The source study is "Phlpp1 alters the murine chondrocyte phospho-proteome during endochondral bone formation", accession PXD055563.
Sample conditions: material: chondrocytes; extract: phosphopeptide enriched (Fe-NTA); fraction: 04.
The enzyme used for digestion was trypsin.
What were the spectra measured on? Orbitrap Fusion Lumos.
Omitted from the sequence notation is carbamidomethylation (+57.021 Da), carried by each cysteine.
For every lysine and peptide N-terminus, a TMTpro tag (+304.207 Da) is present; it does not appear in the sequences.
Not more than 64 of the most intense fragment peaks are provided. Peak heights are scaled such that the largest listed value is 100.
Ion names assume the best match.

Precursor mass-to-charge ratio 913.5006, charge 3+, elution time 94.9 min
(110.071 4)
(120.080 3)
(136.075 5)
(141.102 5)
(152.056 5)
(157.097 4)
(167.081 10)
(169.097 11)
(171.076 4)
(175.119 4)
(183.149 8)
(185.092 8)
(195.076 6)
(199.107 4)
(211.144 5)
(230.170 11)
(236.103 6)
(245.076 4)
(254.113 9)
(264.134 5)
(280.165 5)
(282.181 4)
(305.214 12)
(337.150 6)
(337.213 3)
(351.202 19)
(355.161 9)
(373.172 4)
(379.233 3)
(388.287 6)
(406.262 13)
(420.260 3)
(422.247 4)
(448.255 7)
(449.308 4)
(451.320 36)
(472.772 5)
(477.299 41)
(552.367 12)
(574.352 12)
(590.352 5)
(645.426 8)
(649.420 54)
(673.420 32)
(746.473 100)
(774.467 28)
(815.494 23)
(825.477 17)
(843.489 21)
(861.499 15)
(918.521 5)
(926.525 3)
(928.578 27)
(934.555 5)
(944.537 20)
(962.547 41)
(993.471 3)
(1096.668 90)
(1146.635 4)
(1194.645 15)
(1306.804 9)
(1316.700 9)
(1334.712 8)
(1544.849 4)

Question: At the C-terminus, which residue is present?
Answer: Residue: lysine (K).

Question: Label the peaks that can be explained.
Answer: AP-CO internal at 141.10, PS-CO internal at 157.10, PS-H2O internal at 167.08, AP internal at 169.10, PI-CO internal at 183.15, PS internal at 185.09, TP internal at 199.11, PI internal at 211.14, IPA internal at 282.18, cleaved tag at 305.21, STPS internal at 373.17, PIPA internal at 379.23, b1 at 406.26, a2 at 449.31, y1 at 451.32, b2 at 477.30, y2 at 552.37, b3 at 574.35, a4 at 645.43, y3 at 649.42, b4 at 673.42, y4 at 746.47, b5 at 774.47, y5-H3PO4 at 815.49, b6-H2O at 843.49, b6 at 861.50, y6-H3PO4 at 928.58, a7 at 934.56, b7-H2O at 944.54, b7 at 962.55, y8-H3PO4 at 1096.67, b9 at 1146.64, y8 at 1194.65, y10-H3PO4 at 1306.80, b11-H2O at 1316.70, b11 at 1334.71, b13 at 1544.85

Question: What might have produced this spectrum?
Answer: TAPVTSTPSSTPIPALS(+79.97)PPTK
Estimated probability: 0.99
Other candidates: none found